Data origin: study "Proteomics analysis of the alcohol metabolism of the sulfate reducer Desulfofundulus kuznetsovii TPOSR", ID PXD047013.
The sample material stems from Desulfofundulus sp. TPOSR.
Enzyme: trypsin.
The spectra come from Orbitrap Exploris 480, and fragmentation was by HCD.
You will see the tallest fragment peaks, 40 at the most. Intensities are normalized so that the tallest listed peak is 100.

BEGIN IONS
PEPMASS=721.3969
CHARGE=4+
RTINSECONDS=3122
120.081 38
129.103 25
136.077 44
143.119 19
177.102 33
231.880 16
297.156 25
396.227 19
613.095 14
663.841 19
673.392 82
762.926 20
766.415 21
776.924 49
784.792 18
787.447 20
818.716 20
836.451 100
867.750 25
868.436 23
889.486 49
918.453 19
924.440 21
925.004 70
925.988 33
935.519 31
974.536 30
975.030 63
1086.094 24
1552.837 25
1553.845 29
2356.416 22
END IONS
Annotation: 120.081: immonium F | 129.103: y1-18 | 136.077: immonium Y | 177.102: a2 | 297.156: internal PQA | 396.227: internal PQAV | 663.841: b11^2+ | 673.392: y6 | 776.924: b13^2+ | 836.451: y7 | 889.486: b15^2+ | 925.004: b16^2+ | 935.519: y8 | 974.536: b17^2+ | 975.030: b17^2+ iso1 | 1552.837: b13 | 1553.845: b13 iso1
Proposed sequence: GFIEIMENVHRLLPQAVVYGIEVQK [0.90]
Modifications: none | Chemical formula: C132H212N34O36S | Precursor error: +2.1 ppm | Intensity explained: 70% | Cleavages seen: 7 of 24 | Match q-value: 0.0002 | Measured neutral mass: 2881.558 Da